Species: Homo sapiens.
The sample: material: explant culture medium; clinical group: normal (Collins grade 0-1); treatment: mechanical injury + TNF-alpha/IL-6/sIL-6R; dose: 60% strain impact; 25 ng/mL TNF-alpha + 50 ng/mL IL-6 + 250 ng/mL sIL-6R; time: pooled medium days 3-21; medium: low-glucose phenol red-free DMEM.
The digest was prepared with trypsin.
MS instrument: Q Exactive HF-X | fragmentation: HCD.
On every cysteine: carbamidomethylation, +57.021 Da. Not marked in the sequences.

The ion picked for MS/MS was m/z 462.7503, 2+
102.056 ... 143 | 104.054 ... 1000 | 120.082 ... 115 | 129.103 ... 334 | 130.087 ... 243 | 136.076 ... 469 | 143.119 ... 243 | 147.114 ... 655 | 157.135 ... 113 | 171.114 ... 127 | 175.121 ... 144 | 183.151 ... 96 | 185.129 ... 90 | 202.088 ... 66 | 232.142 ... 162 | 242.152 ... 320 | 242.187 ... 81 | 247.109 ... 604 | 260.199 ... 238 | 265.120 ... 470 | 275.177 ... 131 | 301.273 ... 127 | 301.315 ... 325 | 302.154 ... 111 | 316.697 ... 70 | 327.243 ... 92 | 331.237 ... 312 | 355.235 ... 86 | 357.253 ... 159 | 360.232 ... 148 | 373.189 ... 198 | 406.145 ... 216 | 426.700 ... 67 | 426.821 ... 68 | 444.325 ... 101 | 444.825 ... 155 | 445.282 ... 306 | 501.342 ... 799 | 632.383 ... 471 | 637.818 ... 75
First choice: EYMGLAIK
ID confidence: confident
Other possibilities: none
Calculated monoisotopic mass: 923.4786 Da
Error: +8.0 ppm
Explained intensity: 69%
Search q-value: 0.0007
Neutral mass: 923.486 Da
Order not shown by the fragments: E1-Y2
Labelled peaks:
104.054 → immonium M
501.342 → y5
147.114 → y1
632.383 → y6
265.120 → a2
136.076 → immonium Y
129.103 → y1-H2O
242.152 → int GLA
331.237 → y3
130.087 → y1-NH3
143.119 → int GL-CO
260.199 → y2
406.145 → b3-H2O
102.056 → a1
171.114 → int GL
157.135 → int LA-CO
302.154 → int MGL
444.325 → y4
185.129 → int LA
355.235 → int GLAI
242.187 → y2-H2O
316.697 → y6++